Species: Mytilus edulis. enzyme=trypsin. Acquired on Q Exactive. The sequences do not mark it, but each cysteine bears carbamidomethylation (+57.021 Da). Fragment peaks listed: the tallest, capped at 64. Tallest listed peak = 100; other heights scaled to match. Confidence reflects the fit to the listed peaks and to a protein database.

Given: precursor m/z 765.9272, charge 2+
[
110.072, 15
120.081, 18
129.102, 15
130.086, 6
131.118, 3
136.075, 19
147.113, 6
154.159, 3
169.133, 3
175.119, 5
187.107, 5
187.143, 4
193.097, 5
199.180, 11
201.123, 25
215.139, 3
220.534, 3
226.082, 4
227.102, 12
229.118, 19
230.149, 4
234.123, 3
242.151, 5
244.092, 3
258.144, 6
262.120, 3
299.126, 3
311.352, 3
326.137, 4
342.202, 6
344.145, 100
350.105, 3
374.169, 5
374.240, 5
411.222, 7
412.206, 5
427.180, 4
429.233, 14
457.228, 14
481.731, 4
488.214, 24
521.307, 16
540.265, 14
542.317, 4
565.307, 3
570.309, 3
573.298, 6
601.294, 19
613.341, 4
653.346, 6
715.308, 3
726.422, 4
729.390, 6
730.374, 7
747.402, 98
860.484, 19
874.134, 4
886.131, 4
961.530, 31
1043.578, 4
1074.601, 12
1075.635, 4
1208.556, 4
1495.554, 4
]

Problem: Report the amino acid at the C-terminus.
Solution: Lysine, written K.

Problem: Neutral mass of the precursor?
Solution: Mass (neutral) 1529.840 Da, computed as (m/z − 1.00728) × 2.

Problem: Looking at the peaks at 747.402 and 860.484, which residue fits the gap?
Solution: The residue mass of leucine or isoleucine (L/I) is 113.084, which matches the gap of 113.082.

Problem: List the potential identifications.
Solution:
- LDDLLTIPEFNLK 0.99

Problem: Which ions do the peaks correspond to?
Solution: {"147.113": "y(1) +K", "374.240": "y(3) +NL", "521.307": "y(4) +F", "747.402": "y(6) +PE", "860.484": "y(7) +I", "961.530": "y(8) +T", "229.118": "b(2) +LD", "344.145": "b(3) +D", "457.228": "b(4) +L", "570.309": "b(5) +L", "129.102": "y(1)-H2O", "130.086": "y(1)-NH3", "729.390": "y(6)-H2O", "730.374": "y(6)-NH3", "326.137": "b(3)-H2O", "653.346": "b(6)-H2O", "201.123": "a(2)", "429.233": "a(4)", "542.317": "a(5)", "187.143": "int. LT-CO", "215.139": "int. LT", "227.102": "int. PE", "234.123": "int. FN-CO", "262.120": "int. FN", "342.202": "int. DLL", "374.169": "int. PEF", "488.214": "int. PEFN", "601.294": "int. PEFNL", "120.081": "imm(F)"}

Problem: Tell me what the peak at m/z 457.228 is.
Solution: m/z 457.228 is b(4): the first 4 residues (LDDL), charge 1+.

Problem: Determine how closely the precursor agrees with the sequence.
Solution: Calc. m/z 765.9243, error +3.7 ppm.